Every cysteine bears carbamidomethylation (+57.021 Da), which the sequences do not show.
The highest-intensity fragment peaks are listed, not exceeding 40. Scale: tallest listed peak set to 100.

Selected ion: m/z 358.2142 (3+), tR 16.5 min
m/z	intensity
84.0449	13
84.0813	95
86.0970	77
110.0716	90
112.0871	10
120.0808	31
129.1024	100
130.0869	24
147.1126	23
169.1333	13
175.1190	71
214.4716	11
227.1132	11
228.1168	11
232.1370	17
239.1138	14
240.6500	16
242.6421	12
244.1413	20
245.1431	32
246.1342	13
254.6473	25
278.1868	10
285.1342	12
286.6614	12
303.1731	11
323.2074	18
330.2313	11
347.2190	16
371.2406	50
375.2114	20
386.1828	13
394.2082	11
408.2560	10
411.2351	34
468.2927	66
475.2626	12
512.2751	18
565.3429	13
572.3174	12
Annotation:
- immonium Q-NH3, 84.0449
- immonium K-NH3, 84.0813
- immonium R-NH3, 112.0871
- y(1), 175.1190
- b(5)-NH3++, 246.1342
- b(5)++, 254.6473
- b(6)++, 303.1731
- KPP internal, 323.2074
- y(3), 371.2406
- b(4)-NH3, 394.2082
- b(4), 411.2351
- y(4), 468.2927
- y(5), 565.3429
Best hit: GQKPPPPPVR
Confidence: 0.99
Other candidates: none
Modified residues: none
Formula: C49H81N15O12
Cleavages seen: 5 of 9
From protein: protein-tyrosine-phosphatase (DPMN_179761, A0A9D4EEL6)
Protein positions: 333-342
Organism: Dreissena polymorpha

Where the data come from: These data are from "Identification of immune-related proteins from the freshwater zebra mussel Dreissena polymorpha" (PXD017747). Species of origin: Dreissena polymorpha. Peptides were produced with trypsin as the protease. MS instrument: Q Exactive HF.